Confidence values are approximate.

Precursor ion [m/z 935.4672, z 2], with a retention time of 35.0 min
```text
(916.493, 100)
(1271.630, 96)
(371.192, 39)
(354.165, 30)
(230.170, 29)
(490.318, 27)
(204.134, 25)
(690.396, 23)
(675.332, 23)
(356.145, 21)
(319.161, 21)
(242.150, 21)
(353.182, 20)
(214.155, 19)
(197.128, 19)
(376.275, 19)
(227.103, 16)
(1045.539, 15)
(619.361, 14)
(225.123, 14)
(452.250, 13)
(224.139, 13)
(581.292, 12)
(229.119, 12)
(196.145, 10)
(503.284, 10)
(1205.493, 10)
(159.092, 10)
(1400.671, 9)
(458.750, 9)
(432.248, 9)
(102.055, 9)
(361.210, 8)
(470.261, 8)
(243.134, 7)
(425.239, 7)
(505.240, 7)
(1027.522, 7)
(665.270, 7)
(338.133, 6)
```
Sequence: QLEVEPEEPEAENK[TMT6plex]
Chance of being right: 0.99
PTMs: a TMT 6/10/11-plex tag on K14
Molecular formula: C77[13C]4H129N18[15N]O31
Calculated monoisotopic mass: 1868.9206 Da
Explained intensity: 77%
Backbone bonds with an ion: 10 of 13
Species: Homo sapiens
Precursor neutral mass: 1868.920 Da
Order not shown by the fragments: Q1-L2, P6-E7, P9-E10
Matched peaks:
- y6, 916.493
- y9, 1271.630
- b3, 371.192
- b3-NH3, 354.165
- intact tag, 230.170
- y2, 490.318
- y4, 690.396
- int EPE, 356.145
- b2, 242.150
- b3-H2O, 353.182
- a2, 214.155
- y1, 376.275
- int EP, 227.103
- y7, 1045.539
- y3, 619.361
- b2-NH3, 225.123
- b4-H2O, 452.250
- b2-H2O, 224.139
- b5-H2O, 581.292
- int EV, 229.119
- y10, 1400.671
- Imm-E, 102.055
- b4, 470.261
- int LE, 243.134
- y7-H2O, 1027.522
- int EPE-H2O, 338.133

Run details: The sample analysed here came from Homo sapiens. Conditions of this sample: material: pituitary tumour tissue; clinical group: non-functioning pituitary tumour; extract: TiO2 phosphopeptide enrichment; tmt channels: non-invasive/non-recurrent (126), invasive (127, 129), recurrent (130); fraction: bRPLC fraction 7. Proteins were subjected to digestion with trypsin. The mass spectrometer used was LTQ Orbitrap, with HCD as the fragmentation method.